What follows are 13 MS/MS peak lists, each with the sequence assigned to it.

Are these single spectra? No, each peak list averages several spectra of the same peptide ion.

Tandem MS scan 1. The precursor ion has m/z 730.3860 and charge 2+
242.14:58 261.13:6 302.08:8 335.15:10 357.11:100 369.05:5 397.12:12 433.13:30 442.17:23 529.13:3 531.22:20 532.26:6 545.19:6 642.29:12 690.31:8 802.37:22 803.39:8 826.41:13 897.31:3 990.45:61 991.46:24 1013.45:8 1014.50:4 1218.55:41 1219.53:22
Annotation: 357.11 [b3] | 990.45 [y10] | 242.14 [b2] | 1218.55 [y12] | 991.46 [y10 iso1] | 442.17 [a4] | 802.37 [y8] | 1219.53 [y12 iso1] | 531.22 [y5] | 335.15 [y3] | 803.39 [y8 iso1] | 532.26 [y5 iso1] | 261.13 [y2-NH3]
Candidate: LQDIGMISAVPGMK (confidence 90%)

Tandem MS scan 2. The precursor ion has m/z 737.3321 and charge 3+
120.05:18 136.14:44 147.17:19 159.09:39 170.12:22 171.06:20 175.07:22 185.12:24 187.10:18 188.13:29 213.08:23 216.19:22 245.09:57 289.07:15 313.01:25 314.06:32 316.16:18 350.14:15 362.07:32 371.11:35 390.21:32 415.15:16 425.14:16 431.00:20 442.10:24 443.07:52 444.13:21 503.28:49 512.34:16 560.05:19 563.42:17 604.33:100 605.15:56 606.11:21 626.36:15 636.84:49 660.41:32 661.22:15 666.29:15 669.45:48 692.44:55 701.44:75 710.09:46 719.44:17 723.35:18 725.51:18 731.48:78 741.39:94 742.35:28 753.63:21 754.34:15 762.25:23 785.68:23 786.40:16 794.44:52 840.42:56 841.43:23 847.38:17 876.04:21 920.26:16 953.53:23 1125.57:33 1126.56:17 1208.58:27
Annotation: 604.33 [y5] | 741.39 [y6] | 731.48 [parent-H2O+++] | 701.44 [y12++] | 840.42 [y7] | 794.44 [y13++] | 503.28 [y4] | 636.84 [y11++] | 136.14 [imm. Y] | 159.09 [imm. W] | 1125.57 [y10] | 314.06 [b3-NH3] | 390.21 [y3] | 188.13 [a2] | 742.35 [y6 iso1] | 313.01 [b3-H2O] | 442.10 [b4-H2O] | 953.53 [y8] | 841.43 [y7 iso1] | 216.19 [b2] | 175.07 [y1] | 876.04 [y14++] | 723.35 [y6-H2O] | 1126.56 [y10 iso1] | 563.42 [y10++] | 920.26 [b7-H2O] | 425.14 [y11+++] | 289.07 [y2]
Candidate: QSDEYWEM[+15.9949]GDIVHTLTNR (confidence 99%)

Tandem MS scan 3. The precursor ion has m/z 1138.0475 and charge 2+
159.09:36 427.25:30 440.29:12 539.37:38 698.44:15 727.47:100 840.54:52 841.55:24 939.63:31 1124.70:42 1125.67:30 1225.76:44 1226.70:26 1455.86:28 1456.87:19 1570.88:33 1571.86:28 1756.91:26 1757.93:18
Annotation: 727.47 [y7] | 840.54 [y8] | 1225.76 [y12] | 1124.70 [y11] | 539.37 [y5] | 159.09 [imm. W] | 1570.88 [y15] | 939.63 [y9] | 1125.67 [y11 iso1] | 1571.86 [y15 iso1] | 1455.86 [y14] | 1756.91 [y16] | 1226.70 [y12 iso1] | 841.55 [y8 iso1] | 1456.87 [y14 iso1] | 1757.93 [y16 iso1]
Candidate: NIQYWDTETGQVISTFSTGK (confidence 90%)

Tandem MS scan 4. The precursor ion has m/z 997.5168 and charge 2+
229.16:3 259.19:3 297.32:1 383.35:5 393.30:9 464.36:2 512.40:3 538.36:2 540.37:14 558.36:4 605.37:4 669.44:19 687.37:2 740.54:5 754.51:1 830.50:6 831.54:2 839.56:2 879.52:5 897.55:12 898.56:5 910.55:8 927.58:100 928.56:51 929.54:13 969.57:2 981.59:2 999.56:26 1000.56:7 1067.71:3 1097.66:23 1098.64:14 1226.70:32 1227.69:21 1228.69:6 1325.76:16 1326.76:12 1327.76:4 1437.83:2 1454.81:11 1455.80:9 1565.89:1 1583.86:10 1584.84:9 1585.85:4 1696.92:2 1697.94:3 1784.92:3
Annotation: 927.58 [y8] | 928.56 [y8 iso1] | 1226.70 [y11] | 1097.66 [y10] | 1227.69 [y11 iso1] | 669.44 [b6] | 1325.76 [y12] | 1098.64 [y10 iso1] | 540.37 [b5] | 897.55 [b8] | 1326.76 [y12 iso1] | 1454.81 [y13] | 1583.86 [y14] | 1455.80 [y13 iso1] | 1584.84 [y14 iso1] | 393.30 [b4-H2O] | 910.55 [y8-NH3] | 830.50 [y7] | 383.35 [a4] | 898.56 [b8 iso1] | 740.54 [a7] | 879.52 [b8-H2O] | 605.37 [y5] | 512.40 [a5] | 1067.71 [b10] | 831.54 [y7 iso1] | 981.59 [y9-NH3] | 1696.92 [y15] | 1437.83 [y13-NH3] | 1565.89 [y14-H2O]
Candidate: PLSIEEVEVAPPQAMEVR (confidence 99%)

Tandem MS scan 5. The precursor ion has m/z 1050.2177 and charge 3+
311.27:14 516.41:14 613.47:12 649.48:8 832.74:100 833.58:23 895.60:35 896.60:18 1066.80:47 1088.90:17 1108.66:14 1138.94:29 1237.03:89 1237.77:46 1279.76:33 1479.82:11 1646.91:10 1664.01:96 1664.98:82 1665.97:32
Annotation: 832.74 [y15++] | 1664.01 [y15] | 1237.03 [y24++] | 1664.98 [y15 iso1] | 895.60 [y7] | 1279.76 [y11] | 1138.94 [y22++] | 896.60 [y7 iso1] | 516.41 [y4] | 311.27 [b4-H2O] | 1108.66 [y9] | 1479.82 [y13] | 1646.91 [y15-NH3] | 649.48 [a7]
Candidate: LGSAYGQPVTGIAGNVPSSLGNNVHIEEVLR (confidence 90%)

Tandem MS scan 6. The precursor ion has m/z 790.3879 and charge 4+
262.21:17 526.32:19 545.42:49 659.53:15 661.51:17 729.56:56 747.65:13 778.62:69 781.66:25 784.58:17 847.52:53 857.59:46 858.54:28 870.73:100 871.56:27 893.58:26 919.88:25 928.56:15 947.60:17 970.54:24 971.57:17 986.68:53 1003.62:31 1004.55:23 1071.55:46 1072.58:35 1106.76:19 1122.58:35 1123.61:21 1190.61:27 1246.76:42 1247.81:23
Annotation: 870.73 [y17++] | 778.62 [y15++] | 847.52 [y7 or b8] | 1003.62 [y9] | 919.88 [y18++] | 1004.55 [y9 iso1] | 928.56 [b9-H2O or y8-H2O]
Candidate: LFGSHGFTVQDMVALSGGHTLGVAHC[+57.0215]ANFK (confidence 90%)

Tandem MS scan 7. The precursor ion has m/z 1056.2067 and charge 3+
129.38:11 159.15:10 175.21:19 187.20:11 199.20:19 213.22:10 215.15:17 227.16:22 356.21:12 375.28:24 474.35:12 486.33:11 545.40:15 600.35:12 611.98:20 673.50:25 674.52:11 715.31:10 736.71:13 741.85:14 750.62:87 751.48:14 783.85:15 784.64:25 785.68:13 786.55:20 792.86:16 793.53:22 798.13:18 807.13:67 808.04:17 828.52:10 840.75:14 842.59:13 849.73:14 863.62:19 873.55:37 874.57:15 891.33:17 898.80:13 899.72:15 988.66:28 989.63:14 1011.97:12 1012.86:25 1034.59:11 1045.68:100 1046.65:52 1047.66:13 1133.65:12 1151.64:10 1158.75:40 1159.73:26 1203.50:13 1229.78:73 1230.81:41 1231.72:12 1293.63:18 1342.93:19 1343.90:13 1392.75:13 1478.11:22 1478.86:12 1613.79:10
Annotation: 1045.68 [y10] | 1229.78 [y12] | 1046.65 [y10 iso1] | 1230.81 [y12 iso1] | 1158.75 [y11] | 873.55 [y8] | 988.66 [y9] | 1159.73 [y11 iso1] | 673.50 [y6] | 375.28 [y3] | 1478.11 [y26++] | 786.55 [y7] | 1342.93 [y13] | 175.21 [y1] | 874.57 [y8 iso1] | 545.40 [y5] | 989.63 [y9 iso1] | 1343.90 [y13 iso1] | 474.35 [y4] | 674.52 [y6 iso1] | 159.15 [imm. W] | 213.22 [b2]
Candidate: LVPEEEDDLWHAYNLIAIGDSLQAVTVR (confidence 99%)

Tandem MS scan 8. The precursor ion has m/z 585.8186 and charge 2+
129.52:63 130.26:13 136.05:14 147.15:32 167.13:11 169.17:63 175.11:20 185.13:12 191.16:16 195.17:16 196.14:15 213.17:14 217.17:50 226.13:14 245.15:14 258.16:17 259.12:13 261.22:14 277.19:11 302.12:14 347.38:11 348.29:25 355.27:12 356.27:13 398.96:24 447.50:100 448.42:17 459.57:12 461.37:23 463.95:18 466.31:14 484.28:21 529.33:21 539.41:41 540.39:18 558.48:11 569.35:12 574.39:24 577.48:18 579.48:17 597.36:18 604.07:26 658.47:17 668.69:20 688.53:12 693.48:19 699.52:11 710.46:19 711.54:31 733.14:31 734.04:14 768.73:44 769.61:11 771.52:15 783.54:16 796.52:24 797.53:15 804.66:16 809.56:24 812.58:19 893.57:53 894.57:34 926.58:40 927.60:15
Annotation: 893.57 [b8-NH3] | 217.17 [a2] | 926.58 [y8] | 894.57 [b8-NH3 iso1] | 147.15 [y1] | 711.54 [y6] | 348.29 [y3] | 574.39 [y5] | 461.37 [y4] | 529.33 [y9++] | 812.58 [y7] | 693.48 [b6-NH3 or y6-H2O] | 710.46 [b6] | 597.36 [b5] | 463.95 [y8++] | 927.60 [y8 iso1] | 245.15 [b2] | 261.22 [y2]
Candidate: LMNTHLLSNK (confidence 99%)

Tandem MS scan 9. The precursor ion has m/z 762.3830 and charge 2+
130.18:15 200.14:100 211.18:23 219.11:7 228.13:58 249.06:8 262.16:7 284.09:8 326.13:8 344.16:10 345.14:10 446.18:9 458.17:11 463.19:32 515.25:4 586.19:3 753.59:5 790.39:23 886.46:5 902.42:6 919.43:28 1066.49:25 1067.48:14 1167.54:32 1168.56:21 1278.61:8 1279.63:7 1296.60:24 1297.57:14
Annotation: 200.14 [a2] | 228.13 [b2] | 1167.54 [y10] | 463.19 [y4] | 919.43 [y8] | 1066.49 [y9] | 1296.60 [y11] | 211.18 [b2-NH3] | 790.39 [y7] | 1168.56 [y10 iso1] | 1067.48 [y9 iso1] | 1297.57 [y11 iso1] | 458.17 [b4] | 345.14 [y3-NH3] | 344.16 [y3-H2O] | 446.18 [y4-NH3] | 1278.61 [y11-H2O] | 902.42 [y8-NH3] | 753.59 [parent-H2O++]
Candidate: NLETFEVDITNTK (confidence 99%)

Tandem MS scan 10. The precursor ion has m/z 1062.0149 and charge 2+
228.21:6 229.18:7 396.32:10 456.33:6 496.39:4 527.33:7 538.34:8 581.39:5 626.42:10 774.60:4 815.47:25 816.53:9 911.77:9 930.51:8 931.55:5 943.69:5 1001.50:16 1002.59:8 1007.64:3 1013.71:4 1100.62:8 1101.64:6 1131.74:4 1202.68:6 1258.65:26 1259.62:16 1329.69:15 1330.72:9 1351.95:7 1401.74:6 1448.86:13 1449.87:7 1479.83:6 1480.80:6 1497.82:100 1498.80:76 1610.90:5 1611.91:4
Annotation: 1497.82 [y14] | 1498.80 [y14 iso1] | 1258.65 [y11] | 815.47 [y6] | 1001.50 [y8] | 1259.62 [y11 iso1] | 1329.69 [y12] | 626.42 [b6] | 816.53 [y6 iso1] | 1330.72 [y12 iso1] | 911.77 [y17++] | 1002.59 [y8 iso1] | 930.51 [y7] | 1100.62 [y9] | 1479.83 [y14-H2O] | 1101.64 [y9 iso1] | 1610.90 [y15] | 931.55 [y7 iso1] | 496.39 [b5-NH3] | 1611.91 [y15 iso1]
Candidate: MVAPNLPAAGTVADYDFSQR (confidence 90%)

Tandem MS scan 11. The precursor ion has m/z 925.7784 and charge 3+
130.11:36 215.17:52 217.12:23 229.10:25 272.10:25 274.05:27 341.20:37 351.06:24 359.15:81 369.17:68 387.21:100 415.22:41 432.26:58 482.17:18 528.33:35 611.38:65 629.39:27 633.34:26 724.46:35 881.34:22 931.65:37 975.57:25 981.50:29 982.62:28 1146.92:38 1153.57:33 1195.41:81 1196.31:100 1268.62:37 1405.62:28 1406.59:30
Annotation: 387.21 [b4] | 1195.41 [y22++] | 369.17 [b4-H2O] | 432.26 [y4] | 415.22 [y4-NH3] | 1146.92 [y21++] | 931.65 [y17++] | 1268.62 [y12] | 130.11 [y1-NH3] | 1153.57 [y11] | 1406.59 [y13 iso1] | 981.50 [y9] | 1405.62 [y13] | 217.12 [y4++] | 881.34 [y16++]
Candidate: N[+0.9840]GITPTSELTILEHDGDSYVAEIDGK (confidence 90%)

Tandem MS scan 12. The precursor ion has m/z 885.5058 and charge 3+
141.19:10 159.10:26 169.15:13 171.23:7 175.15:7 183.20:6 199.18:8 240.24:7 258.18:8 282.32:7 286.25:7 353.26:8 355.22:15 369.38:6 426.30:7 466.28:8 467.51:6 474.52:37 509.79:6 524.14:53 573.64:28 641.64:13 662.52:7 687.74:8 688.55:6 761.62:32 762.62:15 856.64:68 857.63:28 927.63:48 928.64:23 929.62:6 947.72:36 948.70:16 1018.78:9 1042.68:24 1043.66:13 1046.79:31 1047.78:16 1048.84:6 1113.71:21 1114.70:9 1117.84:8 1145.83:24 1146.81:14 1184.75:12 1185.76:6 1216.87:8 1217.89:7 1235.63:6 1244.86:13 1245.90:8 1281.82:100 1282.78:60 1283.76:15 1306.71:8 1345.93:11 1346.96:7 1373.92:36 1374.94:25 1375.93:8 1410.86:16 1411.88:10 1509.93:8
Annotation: 1281.82 [y13] | 856.64 [y8] | 1282.78 [y13 iso1] | 524.14 [b9++] | 927.63 [y9] | 474.52 [b8++] | 947.72 [b8 or y18++] | 1373.92 [b12] | 761.62 [b7] | 1046.79 [b9 or y20++] | 857.63 [y8 iso1] | 573.64 [b10++] | 159.10 [imm. W] | 1374.94 [b12 iso1] | 1145.83 [b10] | 1042.68 [y10] | 928.64 [y9 iso1] | 1113.71 [y11] | 1410.86 [y14] | 762.62 [b7 iso1] | 1146.81 [b10 iso1] | 641.64 [y13++] | 1043.66 [y10 iso1] | 1244.86 [b11] | 1184.75 [y12] | 1411.88 [y14 iso1] | 1114.70 [y11 iso1] | 1018.78 [a9] | 1117.84 [a10] | 1245.90 [b11 iso1] | 687.74 [b12++] | 1216.87 [a11] | 1509.93 [y15] | 175.15 [y1] | 662.52 [b6] | 282.32 [b5++] | 1185.76 [y12 iso1]
Candidate: LVRPPVVWVVVEPAADAPATAEVLR (confidence 99%)

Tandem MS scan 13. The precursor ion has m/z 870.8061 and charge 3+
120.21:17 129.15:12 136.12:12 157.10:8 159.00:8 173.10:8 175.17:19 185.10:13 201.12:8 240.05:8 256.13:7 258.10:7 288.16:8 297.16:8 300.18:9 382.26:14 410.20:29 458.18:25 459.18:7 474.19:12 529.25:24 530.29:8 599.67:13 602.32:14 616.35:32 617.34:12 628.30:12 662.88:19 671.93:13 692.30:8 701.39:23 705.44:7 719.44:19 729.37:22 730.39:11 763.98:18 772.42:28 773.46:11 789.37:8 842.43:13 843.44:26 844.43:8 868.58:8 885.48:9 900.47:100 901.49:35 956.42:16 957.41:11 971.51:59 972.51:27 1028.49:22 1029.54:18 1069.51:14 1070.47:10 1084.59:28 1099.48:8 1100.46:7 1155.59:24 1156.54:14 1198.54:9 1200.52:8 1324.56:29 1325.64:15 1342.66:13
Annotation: 900.47 [y8] | 971.51 [y9] | 901.49 [y8 iso1] | 410.20 [b5] | 772.42 [y6] | 1084.59 [y10] | 972.51 [y9 iso1] | 843.44 [y7] | 1155.59 [y11] | 701.39 [y5] | 662.88 [b14-H2O++] | 719.44 [b15-H2O++] | 175.17 [y1] | 763.98 [b16++] | 956.42 [b10] | 1156.54 [y11 iso1] | 1069.51 [b11] | 602.32 [y4] | 382.26 [a5] | 1342.66 [b14] | 671.93 [b14++] | 474.19 [y3] | 136.12 [imm. Y] | 628.30 [b13++] | 957.41 [b10 iso1] | 773.46 [y6 iso1] | 1070.47 [b11 iso1] | 1198.54 [b12] | 885.48 [b9] | 159.00 [imm. W] | 288.16 [y2] | 157.10 [y1-H2O] | 844.43 [y7 iso1] | 240.05 [a3] | 705.44 [b8-NH3]
Candidate: LGPAAPTNYALEGSIAIAGAAVQWLR (confidence 99%)

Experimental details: Taxon: Zea mays. Precursors were fragmented using HCD. Fragment tolerance: 0.5 m/z.